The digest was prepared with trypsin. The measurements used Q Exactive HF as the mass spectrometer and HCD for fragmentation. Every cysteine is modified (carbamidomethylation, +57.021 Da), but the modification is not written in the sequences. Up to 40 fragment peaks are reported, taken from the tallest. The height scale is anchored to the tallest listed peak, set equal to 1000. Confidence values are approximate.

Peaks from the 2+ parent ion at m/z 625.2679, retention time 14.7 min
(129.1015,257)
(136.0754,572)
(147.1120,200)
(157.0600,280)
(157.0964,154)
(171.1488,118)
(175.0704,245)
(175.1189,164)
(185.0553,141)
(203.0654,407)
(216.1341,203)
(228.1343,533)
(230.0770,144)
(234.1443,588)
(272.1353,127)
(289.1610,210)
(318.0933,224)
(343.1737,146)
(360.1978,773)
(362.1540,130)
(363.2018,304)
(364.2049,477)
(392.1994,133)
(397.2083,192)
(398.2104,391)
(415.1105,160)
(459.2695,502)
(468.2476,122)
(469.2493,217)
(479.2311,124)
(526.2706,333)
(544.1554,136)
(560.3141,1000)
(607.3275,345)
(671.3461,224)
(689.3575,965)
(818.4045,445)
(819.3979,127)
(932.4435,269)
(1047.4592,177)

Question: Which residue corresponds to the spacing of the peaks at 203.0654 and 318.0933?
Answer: For a gap of 115.0279, the match is aspartate (D), with residue mass 115.0269.

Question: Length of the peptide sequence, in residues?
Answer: It has 11 residues.

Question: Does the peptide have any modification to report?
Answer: No modification to report.

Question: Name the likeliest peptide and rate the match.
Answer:
1. SDDNEETVANR: very strong, 99%

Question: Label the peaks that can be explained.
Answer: 175.0704 [a2] | 175.1189 [y1] | 185.0553 [b2-H2O] | 203.0654 [b2] | 230.0770 [internal-DN] | 272.1353 [y2-NH3] | 289.1610 [y2] | 318.0933 [b3] | 343.1737 [y3-NH3] | 360.1978 [y3] | 415.1105 [b4-NH3] | 459.2695 [y4] | 544.1554 [b5-NH3] | 560.3141 [y5] | 671.3461 [y6-H2O] | 689.3575 [y6] | 818.4045 [y7] | 932.4435 [y8] | 1047.4592 [y9]

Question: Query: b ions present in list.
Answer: b2 and b3.

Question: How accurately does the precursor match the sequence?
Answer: The calculated value is m/z 625.2682, and the resulting error is -0.5 ppm.